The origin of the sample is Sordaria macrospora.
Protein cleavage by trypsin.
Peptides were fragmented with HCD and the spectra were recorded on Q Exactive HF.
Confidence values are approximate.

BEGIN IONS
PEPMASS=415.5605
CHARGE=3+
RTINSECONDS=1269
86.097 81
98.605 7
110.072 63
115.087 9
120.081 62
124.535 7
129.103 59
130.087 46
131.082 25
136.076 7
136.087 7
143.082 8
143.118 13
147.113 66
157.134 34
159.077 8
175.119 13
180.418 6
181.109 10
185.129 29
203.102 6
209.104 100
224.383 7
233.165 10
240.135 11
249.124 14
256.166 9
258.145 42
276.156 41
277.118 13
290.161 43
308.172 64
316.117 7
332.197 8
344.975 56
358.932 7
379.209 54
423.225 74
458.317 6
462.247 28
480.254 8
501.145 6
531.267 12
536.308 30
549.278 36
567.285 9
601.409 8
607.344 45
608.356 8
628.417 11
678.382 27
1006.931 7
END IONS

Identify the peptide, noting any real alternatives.
HAVATSAALFEK (0.99)

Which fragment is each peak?
imm. L/I = 86.097, imm. H = 110.072, internal AA-CO = 115.087, imm. F = 120.081, y1-H2O = 129.103, y1-NH3 = 130.087, internal SA-CO = 131.082, internal AA = 143.082, y1 = 147.113, internal AL-CO = 157.134, internal SA = 159.077, a2 = 181.109, internal AL = 185.129, b2 = 209.104, internal FE-CO = 249.124, internal AAL = 256.166, y2-H2O = 258.145, y2 = 276.156, internal FE = 277.118, b3-H2O = 290.161, b3 = 308.172, internal ALF = 332.197, b4 = 379.209, y3 = 423.225, b5-H2O = 462.247, b5 = 480.254, y4 = 536.308, b6-H2O = 549.278, b6 = 567.285, y5 = 607.344, y6 = 678.382

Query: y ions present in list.
y1, y2, y3, y4, y5 and y6.